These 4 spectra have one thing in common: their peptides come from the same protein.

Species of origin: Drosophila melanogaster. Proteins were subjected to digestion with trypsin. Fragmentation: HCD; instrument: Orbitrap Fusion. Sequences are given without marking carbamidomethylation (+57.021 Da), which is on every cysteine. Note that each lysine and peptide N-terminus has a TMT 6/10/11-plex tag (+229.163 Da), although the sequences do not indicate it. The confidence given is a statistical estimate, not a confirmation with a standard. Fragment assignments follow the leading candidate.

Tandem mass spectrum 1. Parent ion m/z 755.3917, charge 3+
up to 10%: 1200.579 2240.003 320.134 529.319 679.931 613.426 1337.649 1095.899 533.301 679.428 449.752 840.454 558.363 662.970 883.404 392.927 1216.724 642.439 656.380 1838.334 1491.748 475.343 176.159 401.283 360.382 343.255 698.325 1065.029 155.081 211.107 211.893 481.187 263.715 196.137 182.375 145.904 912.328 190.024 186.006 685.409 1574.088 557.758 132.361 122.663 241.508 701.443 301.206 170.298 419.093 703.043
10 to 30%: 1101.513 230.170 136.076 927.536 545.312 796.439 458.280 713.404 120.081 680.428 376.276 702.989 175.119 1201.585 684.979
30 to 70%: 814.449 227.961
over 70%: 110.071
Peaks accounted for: 175.119 -> y(1) +R | 698.325 -> y(5) | 883.404 -> y(7) +NA | 1101.513 -> y(9) +AF | 1200.579 -> y(10) +V | 1337.649 -> y(11) +H | 343.255 -> b(1) +L | 458.280 -> b(2) +D | 545.312 -> b(3) +S | 713.404 -> b(5) +PA | 814.449 -> b(6) +T | 927.536 -> b(7) +L | 840.454 -> b(14)^2 | 481.187 -> y(3)-NH3 | 796.439 -> b(6)-H2O | 685.409 -> a(5) | 110.071 -> Imm-H | 120.081 -> Imm-F | 136.076 -> Imm-Y | 230.170 -> whole tag | 1201.585 -> y(10)+i
ID: LDSPATLHVAFNALSCYR - 99%

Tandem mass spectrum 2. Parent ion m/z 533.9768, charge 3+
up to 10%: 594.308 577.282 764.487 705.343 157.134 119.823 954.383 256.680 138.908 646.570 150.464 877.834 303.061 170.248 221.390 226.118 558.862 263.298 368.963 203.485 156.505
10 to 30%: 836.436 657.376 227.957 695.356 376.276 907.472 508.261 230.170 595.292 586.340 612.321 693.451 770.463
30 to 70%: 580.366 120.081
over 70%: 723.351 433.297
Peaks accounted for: 376.276 -> y(1) +K | 433.297 -> y(2) +G | 580.366 -> y(3) +F | 693.451 -> y(4) +I | 764.487 -> y(5) +A | 508.261 -> b(2) +YD | 595.292 -> b(3) +S | 723.351 -> b(4) +Q | 836.436 -> b(5) +I | 907.472 -> b(6) +A | 577.282 -> b(3)-H2O | 705.343 -> b(4)-H2O | 695.356 -> a(4) | 120.081 -> Imm-F | 230.170 -> whole tag
ID: YDSQIAIFGK - 99%

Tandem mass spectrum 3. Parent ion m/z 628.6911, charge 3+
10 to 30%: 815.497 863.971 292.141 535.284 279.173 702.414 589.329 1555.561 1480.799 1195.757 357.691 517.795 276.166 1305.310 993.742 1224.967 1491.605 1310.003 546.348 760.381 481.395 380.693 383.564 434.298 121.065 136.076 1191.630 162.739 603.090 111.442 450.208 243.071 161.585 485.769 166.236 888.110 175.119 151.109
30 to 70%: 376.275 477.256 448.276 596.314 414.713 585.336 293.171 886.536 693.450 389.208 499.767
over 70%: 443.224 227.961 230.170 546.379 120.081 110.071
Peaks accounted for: 175.119 -> y(1) +R | 276.166 -> y(2) +T | 589.329 -> y(5) +IAE | 702.414 -> y(6) +I | 815.497 -> y(7) +L | 886.536 -> y(8) +A | 448.276 -> b(2) +FA | 585.336 -> b(3) +H | 293.171 -> b(3)^2 | 357.691 -> b(4)^2 +E | 414.713 -> b(5)^2 +N | 443.224 -> b(6)^2 +G | 499.767 -> b(7)^2 +I | 535.284 -> b(8)^2 +A | 110.071 -> Imm-H | 120.081 -> Imm-F | 230.170 -> whole tag
ID: FAHENGIALIIAETR - 99%

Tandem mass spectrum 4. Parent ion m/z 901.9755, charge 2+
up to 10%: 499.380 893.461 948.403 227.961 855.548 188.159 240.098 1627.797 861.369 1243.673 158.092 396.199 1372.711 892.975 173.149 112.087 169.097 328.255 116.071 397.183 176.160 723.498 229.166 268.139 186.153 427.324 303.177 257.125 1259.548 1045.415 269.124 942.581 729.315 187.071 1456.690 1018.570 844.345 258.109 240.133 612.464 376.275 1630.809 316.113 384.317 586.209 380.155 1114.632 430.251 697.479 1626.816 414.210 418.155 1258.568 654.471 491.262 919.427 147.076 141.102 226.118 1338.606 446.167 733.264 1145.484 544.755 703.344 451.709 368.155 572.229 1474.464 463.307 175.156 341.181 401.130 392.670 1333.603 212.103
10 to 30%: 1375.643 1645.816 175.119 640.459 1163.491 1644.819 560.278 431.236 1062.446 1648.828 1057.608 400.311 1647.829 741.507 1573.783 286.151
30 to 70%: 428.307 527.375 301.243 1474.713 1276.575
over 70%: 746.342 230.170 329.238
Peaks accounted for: 175.119 -> y(1) +R | 303.177 -> y(2) +Q | 431.236 -> y(3) +Q | 560.278 -> y(4) +E | 746.342 -> y(6) +GE | 861.369 -> y(7) +D | 948.403 -> y(8) +S | 1062.446 -> y(9) +N | 1163.491 -> y(10) +T | 1276.575 -> y(11) +L | 1375.643 -> y(12) +V | 1474.713 -> y(13) +V | 329.238 -> b(1) +V | 428.307 -> b(2) +V | 527.375 -> b(3) +V | 640.459 -> b(4) +L | 741.507 -> b(5) +T | 855.548 -> b(6) +N | 942.581 -> b(7) +S | 1057.608 -> b(8) +D | 1114.632 -> b(9) +G | 1243.673 -> b(10) +E | 1372.711 -> b(11) +E | 158.092 -> y(1)-NH3 | 286.151 -> y(2)-NH3 | 414.210 -> y(3)-NH3 | 729.315 -> y(6)-NH3 | 844.345 -> y(7)-NH3 | 1045.415 -> y(9)-NH3 | 1145.484 -> y(10)-H2O | 1258.568 -> y(11)-H2O | 1259.548 -> y(11)-NH3 | 1456.690 -> y(13)-H2O | 723.498 -> b(5)-H2O | 301.243 -> a(1) | 400.311 -> a(2) | 499.380 -> a(3) | 612.464 -> a(4) | 892.975 -> parent-H2O^2 | 893.461 -> parent-NH3^2 | 187.071 -> internal GE | 240.098 -> internal EQ-H2O | 257.125 -> internal QQ | 258.109 -> internal EQ | 316.113 -> internal GEE | 418.155 -> internal TNSD | 112.087 -> Imm-R-NH3 | 230.170 -> whole tag
ID: VVVLTNSDGEEQQR - 99%

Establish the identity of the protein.
E1 ubiquitin-activating enzyme (Uba1, Q8T0L3).

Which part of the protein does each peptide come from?
VVVLTNSDGEEQQR (306-319), FAHENGIALIIAETR (323-337), LDSPATLHVAFNALSCYR (468-485), YDSQIAIFGK (587-596).

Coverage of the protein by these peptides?
57/1191 residues (5%).